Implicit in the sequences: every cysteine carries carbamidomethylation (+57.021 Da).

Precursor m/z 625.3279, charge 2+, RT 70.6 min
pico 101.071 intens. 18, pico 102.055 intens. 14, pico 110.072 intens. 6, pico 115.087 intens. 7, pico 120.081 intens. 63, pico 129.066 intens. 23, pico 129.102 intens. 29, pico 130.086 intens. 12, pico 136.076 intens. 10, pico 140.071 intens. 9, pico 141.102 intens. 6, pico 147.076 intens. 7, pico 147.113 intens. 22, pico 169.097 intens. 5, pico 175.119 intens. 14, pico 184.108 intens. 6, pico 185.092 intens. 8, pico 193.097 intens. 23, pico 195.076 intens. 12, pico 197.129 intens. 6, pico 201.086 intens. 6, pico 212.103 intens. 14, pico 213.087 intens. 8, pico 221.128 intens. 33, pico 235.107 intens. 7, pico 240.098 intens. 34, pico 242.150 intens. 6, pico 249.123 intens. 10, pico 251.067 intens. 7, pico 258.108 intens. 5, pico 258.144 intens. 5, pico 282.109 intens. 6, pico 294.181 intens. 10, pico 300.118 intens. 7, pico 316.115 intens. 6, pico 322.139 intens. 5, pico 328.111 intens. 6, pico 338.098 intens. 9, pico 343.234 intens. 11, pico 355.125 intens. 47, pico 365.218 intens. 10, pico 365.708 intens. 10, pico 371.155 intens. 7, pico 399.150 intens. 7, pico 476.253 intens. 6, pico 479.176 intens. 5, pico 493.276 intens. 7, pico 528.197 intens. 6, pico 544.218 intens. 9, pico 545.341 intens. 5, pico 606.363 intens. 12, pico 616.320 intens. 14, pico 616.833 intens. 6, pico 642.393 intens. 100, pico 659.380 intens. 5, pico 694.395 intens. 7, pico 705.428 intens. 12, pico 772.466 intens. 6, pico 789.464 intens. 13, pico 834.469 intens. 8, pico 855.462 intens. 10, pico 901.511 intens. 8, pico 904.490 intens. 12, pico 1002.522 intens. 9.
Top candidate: QTDAEVIQAFK (0.90)
Formula: C55H88N14O19
Monoisotopic mass: 1248.6350 Da
Matched intensity: 35%
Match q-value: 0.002
Source protein: Acetohydroxy-acid reductoisomerase (D9Q98_007282, A0A9D4TL87)
Protein's organism: Chlorella vulgaris
Neutral mass: 1248.641 Da
Order taken from the database: Q1-A4
Identified fragments: {"y1": 147.113, "y2": 294.181, "y3": 365.218, "y4": 493.276, "y5": 606.363, "y6": 705.428, "y7": 834.469, "y1-H2O": 129.102, "y1-NH3": 130.086, "y4-NH3": 476.253, "y9-H2O": 1002.522, "b2-H2O": 212.103, "b2-NH3": 213.087, "b3-NH3": 328.111, "b4-NH3": 399.150, "b5-NH3": 528.197, "a1": 101.071, "precursor-H2O++": 616.320, "internal-DAE": 316.115, "immonium E": 102.055, "immonium F": 120.081}

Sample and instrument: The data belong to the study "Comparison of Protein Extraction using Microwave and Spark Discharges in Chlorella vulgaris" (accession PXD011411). Source species: Chlorella vulgaris. Conditions of this sample: material: whole cells; treatment: spark discharge; extract: pellet; time: directly processed. Digestion: trypsin. The mass spectrometer used was Q Exactive, with HCD as the fragmentation method.